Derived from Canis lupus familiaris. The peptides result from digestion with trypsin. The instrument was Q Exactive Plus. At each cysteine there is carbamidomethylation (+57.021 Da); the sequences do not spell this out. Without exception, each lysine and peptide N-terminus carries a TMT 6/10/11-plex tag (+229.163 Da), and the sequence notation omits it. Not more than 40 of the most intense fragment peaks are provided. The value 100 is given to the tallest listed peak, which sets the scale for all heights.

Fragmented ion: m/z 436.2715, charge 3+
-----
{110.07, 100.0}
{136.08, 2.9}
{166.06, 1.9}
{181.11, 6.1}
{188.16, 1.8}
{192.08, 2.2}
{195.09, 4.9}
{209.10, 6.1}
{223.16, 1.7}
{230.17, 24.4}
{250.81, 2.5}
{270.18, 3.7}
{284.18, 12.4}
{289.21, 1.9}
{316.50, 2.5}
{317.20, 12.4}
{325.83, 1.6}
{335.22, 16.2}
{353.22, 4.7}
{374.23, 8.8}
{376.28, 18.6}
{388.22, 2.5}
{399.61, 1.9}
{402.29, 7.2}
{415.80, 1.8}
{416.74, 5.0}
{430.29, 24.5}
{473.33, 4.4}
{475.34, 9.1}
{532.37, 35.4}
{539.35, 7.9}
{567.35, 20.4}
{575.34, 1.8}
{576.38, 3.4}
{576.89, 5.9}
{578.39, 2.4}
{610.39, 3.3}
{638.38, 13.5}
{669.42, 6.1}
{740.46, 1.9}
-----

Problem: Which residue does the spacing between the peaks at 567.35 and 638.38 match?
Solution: The observed gap, 71.03, agrees with the residue mass of alanine (A), 71.04.

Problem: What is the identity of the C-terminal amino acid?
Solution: K, that is, lysine.

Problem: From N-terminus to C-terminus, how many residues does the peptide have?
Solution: Residues: 8.

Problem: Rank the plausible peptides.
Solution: SIHAHGVK, probability 99%

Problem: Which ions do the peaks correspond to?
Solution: {"imm H": 110.07, "internal HA-CO": 181.11, "internal HG": 195.09, "internal HA": 209.10, "intact tag": 230.17, "b3(2+)": 284.18, "a1": 289.21, "b1": 317.20, "y4(2+)": 335.22, "y1": 376.28, "b5(2+)": 388.22, "a2": 402.29, "b6(2+)": 416.74, "b2": 430.29, "y2": 475.34, "y3": 532.37, "a3": 539.35, "b3": 567.35, "a4": 610.39, "b4": 638.38, "y4": 669.42, "y5": 740.46}

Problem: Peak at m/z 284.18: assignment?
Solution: That peak, m/z 284.18, is b3(2+): the first 3 residues (SIH), charge 2+.

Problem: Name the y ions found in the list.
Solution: y1, y2, y3, y4 and y5.

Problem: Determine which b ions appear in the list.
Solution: b1, b2, b3, b4, b5 and b6.